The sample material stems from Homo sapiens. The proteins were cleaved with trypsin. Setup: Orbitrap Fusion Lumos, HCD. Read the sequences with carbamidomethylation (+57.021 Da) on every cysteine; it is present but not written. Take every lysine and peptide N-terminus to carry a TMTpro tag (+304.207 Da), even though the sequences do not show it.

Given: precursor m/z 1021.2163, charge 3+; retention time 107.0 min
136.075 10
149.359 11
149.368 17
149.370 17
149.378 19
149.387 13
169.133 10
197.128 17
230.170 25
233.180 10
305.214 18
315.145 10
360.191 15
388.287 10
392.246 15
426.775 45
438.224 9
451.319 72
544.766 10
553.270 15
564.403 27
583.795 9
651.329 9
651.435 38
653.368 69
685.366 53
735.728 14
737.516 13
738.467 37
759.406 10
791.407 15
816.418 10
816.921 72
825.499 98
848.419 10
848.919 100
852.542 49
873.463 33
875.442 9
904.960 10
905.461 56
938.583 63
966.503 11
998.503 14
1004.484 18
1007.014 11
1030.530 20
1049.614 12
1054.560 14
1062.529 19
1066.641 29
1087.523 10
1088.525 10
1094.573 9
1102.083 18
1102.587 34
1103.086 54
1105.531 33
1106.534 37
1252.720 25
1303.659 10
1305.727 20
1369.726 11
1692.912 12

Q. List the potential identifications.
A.
1. KDPTGM(ox)DPDDIWQLSSSLK (very strong)

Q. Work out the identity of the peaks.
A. cleaved tag (305.214); internal-WQ (315.145); b(2)(2+) (426.775); y(1) (451.319); y(2) (564.403); y(3) (651.435); b(7)(2+) (685.366); b(1) (737.516); y(4) (738.467); b(9)(2+) (791.407); y(5) (825.499); b(10)(2+) (848.919); b(2) (852.542); b(11)(2+) (905.461); y(6) (938.583); b(12)(2+) (998.503); y(7)-17 (1049.614); b(13)(2+) (1062.529); y(7) (1066.641); y(8) (1252.720); b(7)-64 (1305.727); b(7) (1369.726); y(12) (1692.912)

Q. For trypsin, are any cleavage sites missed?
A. After K1; 1 in total.

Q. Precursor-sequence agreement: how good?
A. Referenced to the computed m/z of 1021.2159, the error is +0.4 ppm.